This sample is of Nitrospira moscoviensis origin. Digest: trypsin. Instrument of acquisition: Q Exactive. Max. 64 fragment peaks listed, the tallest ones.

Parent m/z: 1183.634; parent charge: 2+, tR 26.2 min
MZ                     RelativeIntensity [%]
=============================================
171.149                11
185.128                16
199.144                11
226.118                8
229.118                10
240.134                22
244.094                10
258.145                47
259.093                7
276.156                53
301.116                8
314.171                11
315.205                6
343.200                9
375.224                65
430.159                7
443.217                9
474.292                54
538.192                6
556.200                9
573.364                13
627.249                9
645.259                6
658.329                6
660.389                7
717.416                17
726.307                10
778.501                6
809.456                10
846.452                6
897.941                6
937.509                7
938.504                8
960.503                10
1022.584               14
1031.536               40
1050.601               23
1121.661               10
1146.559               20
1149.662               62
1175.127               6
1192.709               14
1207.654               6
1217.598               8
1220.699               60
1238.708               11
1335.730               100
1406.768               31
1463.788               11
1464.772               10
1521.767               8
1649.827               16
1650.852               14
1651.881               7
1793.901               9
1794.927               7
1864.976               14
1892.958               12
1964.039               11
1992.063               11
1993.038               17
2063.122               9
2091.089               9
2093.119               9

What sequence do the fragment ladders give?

A precursor at m/z 1183.634 with charge 2+ means a neutral mass of 2365.253 Da.

The y ladder begins at 19.018 (water plus a proton) and is read from the C-terminus:
y2 276.156: +257.138 = perhaps E + K, or R + T (order unknown)
y3 375.224: +99.068 = V
y4 474.292: +99.068 = V
y5 573.364: +99.072 = V
y6 660.389: +87.025 = S
y7 717.416: +57.027 = G
y8 846.452: +129.036 = E
y 960.503: +114.051 = maybe N, or G + G
y 1031.536: +71.033 = A
y 1146.559: +115.023 = maybe D
y 1217.598: +71.039 = A
From the final y ion to the full peptide (MH+): 1148.66 = a stretch that the mass alone does not identify

Beginning at a proton (1.007), read the b ions from the N-terminus:
b2 185.128: +184.121 = perhaps A + L/I (order unknown)
b3 314.171: +129.043 = E
b4 443.217: +129.046 = E
b 809.456: +366.239 = a stretch that the mass alone does not identify
b 937.509: +128.053 = Q
b 1050.601: +113.092 = L/I
b 1149.662: +99.061 = V
b 1220.699: +71.037 = A
b 1335.730: +115.031 = maybe D
b 1406.768: +71.038 = A
b 1463.788: +57.020 = G
b 1793.901: +330.113 = a stretch that the mass alone does not identify
b 1892.958: +99.057 = V
b 2091.089: +198.131 = maybe V + V
Step from the final b ion to the whole peptide (MH+ - H2O): 257.16 = perhaps R + T (order unknown)

From b 1463.788, y 846.452 and the neutral mass: 57.03 = G

Sequence with mass gaps: [gap 184.121]EE[gap 366.239]QLVA[gap 115.031]AGGEGSVVV[gap 257.138]. I and L are not distinguished.

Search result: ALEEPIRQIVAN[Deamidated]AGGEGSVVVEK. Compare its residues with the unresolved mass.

Gap 184.121 -> AL (184.121)
Gap 366.239 -> PIR (366.238)
Gap 115.031 -> N[Deamidated] (115.027)
Gap 257.138 -> EK (257.138)
The whole peptide comes to 2365.249 Da, against 2365.253 measured.

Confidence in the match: 99%
Fragment ions: 276.156 y2, 375.224 y3, 474.292 y4, 573.364 y5, 660.389 y6, 717.416 y7, 846.452 y8, 960.503 y10, 1031.536 y11, 1146.559 y12, 1217.598 y13, 185.128 b2, 314.171 b3, 443.217 b4, 809.456 b7, 937.509 b8, 1050.601 b9, 1149.662 b10, 1220.699 b11, 1335.730 b12, 1406.768 b13, 1463.788 b14, 1649.827 b16, 1793.901 b18, 1892.958 b19, 1992.063 b20, 2091.089 b21, 258.145 y2-H2O, 1121.661 a10, 1192.709 a11, 1864.976 a19, 1964.039 a20, 2063.122 a21, 1175.127 precursor-NH3++, 171.149 int VV-CO, 199.144 int VV, 229.118 int VE, 244.094 int N[Deamidated]AG, 259.093 int EE, 301.116 int N[Deamidated]AGG, 343.200 int GSVV, 938.504 b8 isotope